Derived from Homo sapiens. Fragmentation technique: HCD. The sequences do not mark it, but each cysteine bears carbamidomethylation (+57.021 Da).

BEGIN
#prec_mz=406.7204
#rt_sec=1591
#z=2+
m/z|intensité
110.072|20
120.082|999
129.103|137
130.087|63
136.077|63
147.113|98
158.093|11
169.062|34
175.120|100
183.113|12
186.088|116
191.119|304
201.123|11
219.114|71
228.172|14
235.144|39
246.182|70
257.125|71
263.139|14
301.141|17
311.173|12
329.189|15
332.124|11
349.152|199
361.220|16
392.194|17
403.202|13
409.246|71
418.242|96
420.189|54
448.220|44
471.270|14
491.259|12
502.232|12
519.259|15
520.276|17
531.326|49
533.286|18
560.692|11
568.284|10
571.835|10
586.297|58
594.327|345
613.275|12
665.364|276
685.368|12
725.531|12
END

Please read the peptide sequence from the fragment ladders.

Precursor at m/z 406.7204 and 2+, hence neutral mass 811.426 Da.

y-ion ladder, read starting at the C-terminus, from H2O plus a proton (19.018):
y1 147.113: +128.095 = K
y2 246.182: +99.069 = V
y3 409.246: +163.064 = Y
y5 594.327: +185.081 = a gap consistent with A + N, or G + Q
y6 665.364: +71.037 = A
Taking the last y ion from MH+ leaves 147.07 = F

Putting the steps together: FA(185.081 Da)YVK. This is not a full sequence.

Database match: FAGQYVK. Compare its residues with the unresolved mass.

185.081: GQ, 185.080 by calculation
Calculated mass 811.423 Da; observed 811.426 Da.

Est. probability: 98%
What each peak is:
- 120.082: imm. F
- 129.103: y1-H2O
- 130.087: y1-NH3
- 136.077: imm. Y
- 147.113: y1
- 158.093: internal-GQ-CO
- 186.088: internal-GQ
- 191.119: a2
- 219.114: b2
- 228.172: y2-H2O
- 235.144: internal-YV-CO
- 246.182: y2
- 257.125: internal-AGQ
- 263.139: internal-YV
- 349.152: internal-GQY
- 409.246: y3
- 420.189: internal-AGQY
- 448.220: internal-GQYV
- 520.276: y4-NH3
- 594.327: y5
- 665.364: y6